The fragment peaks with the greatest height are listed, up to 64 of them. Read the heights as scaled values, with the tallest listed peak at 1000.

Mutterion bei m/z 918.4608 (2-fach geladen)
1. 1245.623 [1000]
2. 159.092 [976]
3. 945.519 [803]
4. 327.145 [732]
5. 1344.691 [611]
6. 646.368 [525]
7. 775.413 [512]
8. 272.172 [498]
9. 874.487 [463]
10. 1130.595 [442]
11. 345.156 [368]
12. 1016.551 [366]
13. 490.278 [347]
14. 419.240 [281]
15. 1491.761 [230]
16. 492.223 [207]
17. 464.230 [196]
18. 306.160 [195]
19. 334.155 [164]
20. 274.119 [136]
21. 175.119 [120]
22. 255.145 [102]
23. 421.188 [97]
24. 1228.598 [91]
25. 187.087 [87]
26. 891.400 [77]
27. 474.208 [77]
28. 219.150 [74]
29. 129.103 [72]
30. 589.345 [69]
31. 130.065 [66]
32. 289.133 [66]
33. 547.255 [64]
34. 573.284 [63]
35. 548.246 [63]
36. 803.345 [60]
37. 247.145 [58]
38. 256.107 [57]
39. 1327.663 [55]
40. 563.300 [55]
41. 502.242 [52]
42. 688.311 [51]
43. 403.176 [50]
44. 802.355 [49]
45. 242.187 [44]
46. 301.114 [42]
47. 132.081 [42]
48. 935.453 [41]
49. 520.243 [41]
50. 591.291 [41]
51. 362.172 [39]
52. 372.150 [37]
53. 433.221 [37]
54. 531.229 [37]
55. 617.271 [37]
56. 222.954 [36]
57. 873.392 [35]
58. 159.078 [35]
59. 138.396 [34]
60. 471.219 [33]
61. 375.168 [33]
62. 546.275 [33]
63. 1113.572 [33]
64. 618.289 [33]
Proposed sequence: ASWFVDNAAVEGVAFPR
P(correct): 99%
Alternative assignments: n/a
Precursor mass error: +3.7 ppm | Explained intensity: 91% | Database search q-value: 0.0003 | From protein: 6-phosphogluconolactonase (BJF96_g4411, A0A2J8CYH1) | Organism: Verticillium dahliae | Measured neutral mass: 1834.907 Da
Assigned peaks: 1245.623 -> y12, 159.092 -> imm. W, 945.519 -> y9, 327.145 -> b3-H2O, 1344.691 -> y13, 646.368 -> y6, 775.413 -> y7, 272.172 -> y2, 874.487 -> y8, 1130.595 -> y11, 345.156 -> b3, 1016.551 -> y10, 490.278 -> y4, 419.240 -> y3, 1491.761 -> y14, 492.223 -> b4, 464.230 -> a4, 306.160 -> internal-WF-CO, 334.155 -> internal-WF, 274.119 -> internal-SW, 175.119 -> y1, 255.145 -> y2-NH3, 421.188 -> internal-SWF, 1228.598 -> y12-NH3, 891.400 -> b8, 219.150 -> internal-FV-CO, 589.345 -> y5, 573.284 -> b5-H2O, 548.246 -> internal-WFVD, 247.145 -> internal-FV, 256.107 -> internal-SW-H2O, 1327.663 -> y13-NH3, 563.300 -> a5, 688.311 -> b6-H2O, 403.176 -> internal-SWF-H2O, 802.355 -> b7-H2O, 301.114 -> internal-DNA, 591.291 -> b5, 362.172 -> internal-FVD, 372.150 -> internal-DNAA, 433.221 -> internal-WFV, 873.392 -> b8-H2O, 159.078 -> b2, 1113.572 -> y11-NH3

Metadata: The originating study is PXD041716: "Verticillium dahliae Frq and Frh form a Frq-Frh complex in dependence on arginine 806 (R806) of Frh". Sample origin: Verticillium dahliae JR2. The sample: strain: JR2; material: mycelium; medium: simulated xylem medium (liquid); time: 2 days. Proteins were proteolysed with trypsin. The instrument in this experiment was Q Exactive HF; ions were fragmented by HCD.